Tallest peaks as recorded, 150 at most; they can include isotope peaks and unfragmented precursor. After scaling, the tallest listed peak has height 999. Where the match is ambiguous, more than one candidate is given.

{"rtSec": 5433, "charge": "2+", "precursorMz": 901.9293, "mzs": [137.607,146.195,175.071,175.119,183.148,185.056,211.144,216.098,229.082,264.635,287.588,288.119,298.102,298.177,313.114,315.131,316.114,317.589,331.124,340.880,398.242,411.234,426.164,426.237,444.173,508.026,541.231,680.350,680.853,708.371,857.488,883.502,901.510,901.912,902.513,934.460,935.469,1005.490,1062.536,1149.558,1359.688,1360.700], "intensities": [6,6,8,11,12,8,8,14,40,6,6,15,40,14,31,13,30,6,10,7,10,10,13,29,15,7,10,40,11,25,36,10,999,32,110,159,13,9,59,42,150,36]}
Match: (+42.01)-ADSQPLSGAPEGAEYLR
Estimated probability: 0.99
PTMs: acetylation on the N-terminus; Formula: C77H119N21O29; Precursor mass error: -2.3 ppm; Explained intensity: 40%; Bonds covered: 10 of 16; Taxon: Escherichia coli; Residues the ladder does not order: A1-D2, P10-E11, G12-L16
Identified fragments:
ion	m/z
y1	175.12
y6	708.37
y8	934.46
y9	1005.49
y10	1062.54
y11	1149.56
y13	1359.69
y13++	680.35
b2	229.08
b3	316.11
b4	444.17
b5	541.23
b3-H2O	298.10
b4-H2O	426.16
a3	288.12
internal PL-CO	183.15
internal PL	211.14
internal SQ	216.10
internal PLS	298.18
internal DSQ-H2O	313.11
internal DSQ	331.12
internal SQPL	426.24
y13++ 13C	680.85
y8 13C	935.47
y13 13C	1360.70

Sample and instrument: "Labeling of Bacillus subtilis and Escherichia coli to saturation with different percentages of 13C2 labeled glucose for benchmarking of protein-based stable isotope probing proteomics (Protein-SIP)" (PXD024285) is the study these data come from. Species in the dataset: Escherichia coli and Bacillus subtilis subsp. subtilis 6051-HGW. The sample: strain: K12; material: cells; medium: M9 minimal medium with glucose; treatment: glucose-2-13C labeling; dose: 0% 13C2 glucose (natural abundance). Digest: trypsin. Acquired on Q Exactive Plus with HCD.